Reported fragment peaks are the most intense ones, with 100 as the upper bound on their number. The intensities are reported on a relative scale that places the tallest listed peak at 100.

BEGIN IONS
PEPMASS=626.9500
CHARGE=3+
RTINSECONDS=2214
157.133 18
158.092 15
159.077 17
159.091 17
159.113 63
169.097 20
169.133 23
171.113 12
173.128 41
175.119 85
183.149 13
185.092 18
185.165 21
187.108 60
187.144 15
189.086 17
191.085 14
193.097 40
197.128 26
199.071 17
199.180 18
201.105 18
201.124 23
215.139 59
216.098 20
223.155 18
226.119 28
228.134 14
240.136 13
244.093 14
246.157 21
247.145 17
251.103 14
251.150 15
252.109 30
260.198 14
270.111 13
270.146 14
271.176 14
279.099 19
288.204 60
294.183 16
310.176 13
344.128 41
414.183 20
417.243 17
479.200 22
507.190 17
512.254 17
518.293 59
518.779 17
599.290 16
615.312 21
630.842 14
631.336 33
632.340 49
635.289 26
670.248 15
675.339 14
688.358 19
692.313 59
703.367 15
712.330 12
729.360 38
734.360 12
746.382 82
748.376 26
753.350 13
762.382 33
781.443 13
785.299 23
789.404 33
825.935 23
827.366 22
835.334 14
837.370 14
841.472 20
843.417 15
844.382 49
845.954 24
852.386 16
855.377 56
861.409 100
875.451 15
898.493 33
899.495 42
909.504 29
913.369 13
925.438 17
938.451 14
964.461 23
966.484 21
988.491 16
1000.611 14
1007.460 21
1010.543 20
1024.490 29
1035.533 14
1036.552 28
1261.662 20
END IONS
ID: GYKPMDYYDNNTELR
Estimated probability: 99%
Could also be: none found
Monoisotopic mass: 1877.8254 Da | Mass error: +1.5 ppm | Residues the ladder does not order: G1-D6
Peak annotations:
158.092	y1-NH3
175.119	y1
193.097	a2
271.176	y2-NH3
288.204	y2
344.128	internal PMD
417.243	y3
507.190	internal PMDY
518.293	y4
615.312	y5-NH3
632.340	y5
692.313	b6
729.360	y6-NH3
746.382	y6
837.370	b7-H2O
844.382	y7-NH3
855.377	b7
861.409	y7
1007.460	y8-NH3
1024.490	y8

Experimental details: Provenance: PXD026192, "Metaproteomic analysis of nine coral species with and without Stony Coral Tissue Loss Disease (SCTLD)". Sample details: organism: Dichocoenia stokesii; material: coral nubbin (tissue with skeleton). Enzyme: trypsin. Acquisition instrument: Orbitrap Fusion Lumos.